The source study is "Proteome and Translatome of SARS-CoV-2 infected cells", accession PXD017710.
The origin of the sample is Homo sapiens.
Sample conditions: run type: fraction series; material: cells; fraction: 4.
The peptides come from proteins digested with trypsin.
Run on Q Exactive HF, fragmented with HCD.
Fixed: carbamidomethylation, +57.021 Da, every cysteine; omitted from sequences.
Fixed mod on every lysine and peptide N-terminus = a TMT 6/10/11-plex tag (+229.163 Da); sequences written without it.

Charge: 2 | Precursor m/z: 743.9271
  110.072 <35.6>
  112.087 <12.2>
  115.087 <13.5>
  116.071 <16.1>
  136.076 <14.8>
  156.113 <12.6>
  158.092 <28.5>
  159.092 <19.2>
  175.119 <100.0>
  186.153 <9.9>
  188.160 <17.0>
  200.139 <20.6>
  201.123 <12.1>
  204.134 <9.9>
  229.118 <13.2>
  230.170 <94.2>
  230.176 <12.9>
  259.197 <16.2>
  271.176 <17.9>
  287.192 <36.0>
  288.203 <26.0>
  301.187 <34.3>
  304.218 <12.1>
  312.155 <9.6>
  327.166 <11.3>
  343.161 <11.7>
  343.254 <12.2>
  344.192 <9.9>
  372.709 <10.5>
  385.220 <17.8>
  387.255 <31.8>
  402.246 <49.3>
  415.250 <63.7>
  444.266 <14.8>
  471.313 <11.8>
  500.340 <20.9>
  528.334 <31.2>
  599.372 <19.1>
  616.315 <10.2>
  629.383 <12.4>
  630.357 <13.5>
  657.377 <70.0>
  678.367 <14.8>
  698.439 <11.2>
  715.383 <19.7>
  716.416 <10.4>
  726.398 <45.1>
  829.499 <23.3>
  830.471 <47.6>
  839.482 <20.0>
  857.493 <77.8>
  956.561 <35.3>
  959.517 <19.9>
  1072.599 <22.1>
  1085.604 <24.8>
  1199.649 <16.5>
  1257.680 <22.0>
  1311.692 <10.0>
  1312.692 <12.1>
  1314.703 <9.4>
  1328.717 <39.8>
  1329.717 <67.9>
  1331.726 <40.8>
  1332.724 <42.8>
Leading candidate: GQLESIVENIR [confident]
Modified residues: only the fixed ones
Precursor mass error: +2.9 ppm
Share of listed intensity explained: 61%
From protein: ATP-dependent 6-phosphofructokinase, liver type (PFKL, P17858)
Location: 475-485
Order taken from the database: S5-I6
Labelled peaks:
  110.072 <35.6> ?
  112.087 <12.2> imm(R-NH3)
  115.087 <13.5> ?
  116.071 <16.1> ?
  136.076 <14.8> ?
  156.113 <12.6> ?
  158.092 <28.5> y1-NH3
  159.092 <19.2> ?
  175.119 <100.0> y1
  186.153 <9.9> ?
  188.160 <17.0> ?
  200.139 <20.6> ?
  201.123 <12.1> internal SI
  204.134 <9.9> ?
  229.118 <13.2> internal VE
  230.170 <94.2> whole tag
  230.176 <12.9> ?
  259.197 <16.2> a1
  271.176 <17.9> y2-NH3
  287.192 <36.0> b1
  288.203 <26.0> y2
  301.187 <34.3> ?
  304.218 <12.1> ?
  312.155 <9.6> ?
  327.166 <11.3> ?
  343.161 <11.7> internal VEN
  343.254 <12.2> ?
  344.192 <9.9> ?
  372.709 <10.5> ?
  385.220 <17.8> y3-NH3
  387.255 <31.8> a2
  402.246 <49.3> y3
  415.250 <63.7> b2
  444.266 <14.8> ?
  471.313 <11.8> ?
  500.340 <20.9> a3
  528.334 <31.2> b3
  599.372 <19.1> ?
  616.315 <10.2> ?
  629.383 <12.4> a4
  630.357 <13.5> y5
  657.377 <70.0> b4
  678.367 <14.8> ?
  698.439 <11.2> ?
  715.383 <19.7> ?
  716.416 <10.4> ?
  726.398 <45.1> b5-H2O
  829.499 <23.3> a6
  830.471 <47.6> y7
  839.482 <20.0> b6-H2O
  857.493 <77.8> b6
  956.561 <35.3> b7
  959.517 <19.9> y8
  1072.599 <22.1> y9
  1085.604 <24.8> b8
  1199.649 <16.5> b9
  1257.680 <22.0> ?
  1311.692 <10.0> ?
  1312.692 <12.1> ?
  1314.703 <9.4> ?
  1328.717 <39.8> ?
  1329.717 <67.9> ?
  1331.726 <40.8> ?
  1332.724 <42.8> ?